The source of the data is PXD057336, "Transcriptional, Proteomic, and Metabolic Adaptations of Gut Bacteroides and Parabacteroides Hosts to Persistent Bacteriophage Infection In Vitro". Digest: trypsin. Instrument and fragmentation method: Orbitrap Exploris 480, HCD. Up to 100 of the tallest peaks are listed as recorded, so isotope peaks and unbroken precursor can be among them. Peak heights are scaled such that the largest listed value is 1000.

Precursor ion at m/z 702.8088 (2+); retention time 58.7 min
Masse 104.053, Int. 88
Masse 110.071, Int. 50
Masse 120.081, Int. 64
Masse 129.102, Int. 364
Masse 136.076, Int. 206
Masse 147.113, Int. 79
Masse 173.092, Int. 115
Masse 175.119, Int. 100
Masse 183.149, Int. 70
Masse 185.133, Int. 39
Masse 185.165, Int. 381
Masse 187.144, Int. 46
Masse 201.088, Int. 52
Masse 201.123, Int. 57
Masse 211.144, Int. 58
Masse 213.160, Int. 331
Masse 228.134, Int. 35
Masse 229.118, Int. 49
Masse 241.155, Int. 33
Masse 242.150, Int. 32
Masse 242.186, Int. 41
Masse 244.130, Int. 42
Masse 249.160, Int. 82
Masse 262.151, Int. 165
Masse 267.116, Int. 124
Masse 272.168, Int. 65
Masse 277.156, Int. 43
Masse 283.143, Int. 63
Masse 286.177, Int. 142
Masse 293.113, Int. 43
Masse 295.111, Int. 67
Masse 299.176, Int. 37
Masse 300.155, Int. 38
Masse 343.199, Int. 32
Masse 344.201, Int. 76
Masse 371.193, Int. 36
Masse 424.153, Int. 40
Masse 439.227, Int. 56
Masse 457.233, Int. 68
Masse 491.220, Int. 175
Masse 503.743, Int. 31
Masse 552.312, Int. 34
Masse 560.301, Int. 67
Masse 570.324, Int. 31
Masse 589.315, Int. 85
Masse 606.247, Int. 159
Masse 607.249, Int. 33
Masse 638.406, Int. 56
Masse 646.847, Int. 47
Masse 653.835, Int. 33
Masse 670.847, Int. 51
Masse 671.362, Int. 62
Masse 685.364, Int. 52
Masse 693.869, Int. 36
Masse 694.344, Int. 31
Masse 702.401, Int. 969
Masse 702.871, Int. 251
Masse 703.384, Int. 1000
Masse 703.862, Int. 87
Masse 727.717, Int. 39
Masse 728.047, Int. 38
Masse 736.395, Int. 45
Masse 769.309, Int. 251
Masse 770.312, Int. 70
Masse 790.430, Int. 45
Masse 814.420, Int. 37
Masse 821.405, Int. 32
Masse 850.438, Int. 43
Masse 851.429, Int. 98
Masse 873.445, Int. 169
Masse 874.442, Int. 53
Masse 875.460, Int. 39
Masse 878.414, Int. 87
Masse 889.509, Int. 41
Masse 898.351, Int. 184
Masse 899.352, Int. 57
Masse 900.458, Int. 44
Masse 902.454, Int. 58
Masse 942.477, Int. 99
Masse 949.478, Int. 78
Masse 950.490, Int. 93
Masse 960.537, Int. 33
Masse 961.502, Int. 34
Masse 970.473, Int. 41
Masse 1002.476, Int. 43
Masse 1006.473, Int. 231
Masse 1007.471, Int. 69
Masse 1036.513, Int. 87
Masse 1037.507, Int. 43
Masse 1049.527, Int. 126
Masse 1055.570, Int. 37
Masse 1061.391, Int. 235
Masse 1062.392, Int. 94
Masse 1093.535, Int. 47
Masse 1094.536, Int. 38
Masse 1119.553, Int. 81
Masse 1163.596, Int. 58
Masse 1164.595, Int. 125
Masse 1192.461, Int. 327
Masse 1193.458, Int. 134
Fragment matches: 175.119 (y1) | 262.151 (y2) | 491.220 (y5) | 606.247 (y6) | 769.309 (y7) | 898.351 (y8) | 1192.461 (y10) | 213.160 (b2) | 344.201 (b3) | 295.111 (y6-NH3++) | 185.165 (a2) | 424.153 (int MYE) | 104.053 (imm M) | 136.076 (imm Y) | 607.249 (y6 13C) | 770.312 (y7 13C) | 899.352 (y8 13C) | 1193.458 (y10 13C)
Top hit: VIMYEYN[Deamidated]GGDSR
Probability: 0.99
PTMs: deamidation on N7
Chemical formula: C60H89N15O22S
Calculated mass: 1403.6027 Da
Residues the ladder does not order: V1-I2, G8-D10